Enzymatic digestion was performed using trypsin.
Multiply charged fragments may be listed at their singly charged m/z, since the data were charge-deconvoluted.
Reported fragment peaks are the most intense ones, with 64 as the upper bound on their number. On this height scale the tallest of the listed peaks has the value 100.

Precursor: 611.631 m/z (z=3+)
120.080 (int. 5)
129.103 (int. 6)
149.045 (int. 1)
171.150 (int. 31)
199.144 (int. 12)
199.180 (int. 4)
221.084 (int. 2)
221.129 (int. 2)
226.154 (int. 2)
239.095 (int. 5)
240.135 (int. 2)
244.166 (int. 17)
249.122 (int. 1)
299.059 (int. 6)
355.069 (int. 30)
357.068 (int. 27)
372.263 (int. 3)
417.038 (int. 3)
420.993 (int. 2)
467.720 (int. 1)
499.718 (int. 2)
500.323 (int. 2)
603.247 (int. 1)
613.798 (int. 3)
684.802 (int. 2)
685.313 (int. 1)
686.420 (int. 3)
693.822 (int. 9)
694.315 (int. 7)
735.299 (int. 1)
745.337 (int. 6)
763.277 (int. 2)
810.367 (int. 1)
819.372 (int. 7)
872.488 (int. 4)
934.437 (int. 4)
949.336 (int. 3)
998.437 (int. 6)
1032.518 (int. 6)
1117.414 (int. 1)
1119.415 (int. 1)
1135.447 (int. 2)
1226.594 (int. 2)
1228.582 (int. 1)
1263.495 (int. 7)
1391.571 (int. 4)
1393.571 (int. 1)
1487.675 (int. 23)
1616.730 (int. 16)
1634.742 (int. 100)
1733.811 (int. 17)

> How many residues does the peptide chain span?
16 residues in total.

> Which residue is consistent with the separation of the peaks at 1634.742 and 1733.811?
Delta = 99.069; match: valine (V) (residue mass 99.068).

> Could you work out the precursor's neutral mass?
The neutral mass is 1831.871 Da, from (m/z − 1.00728) × 3.

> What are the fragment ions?
y2 +PK (244.166) | y3 +K (372.263) | y4 +Q (500.323) | y6 +SV (686.420) | y8 +GE (872.488) | y9 +C[Carbamidomethyl] (1032.518) | y11 +GH (1226.594) | y11 2+ (613.798) | y12 2+ +C[Carbamidomethyl] (693.822) | y13 +T (1487.675) | y14 +F (1634.742) | y15 +V (1733.811) | b2 +VV (199.144) | y1-H2O (129.103) | y2-H2O (226.154) | y14-H2O (1616.730) | a2 (171.150) | int FT-CO (221.129) | int FT (249.122) | Imm-F (120.080)

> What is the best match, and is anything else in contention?
VVFTC[Carbamidomethyl]GHC[Carbamidomethyl]GESVQKPK 99%

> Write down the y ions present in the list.
y2, y3, y4, y6, y8, y9, y11, y12, y13, y14 and y15.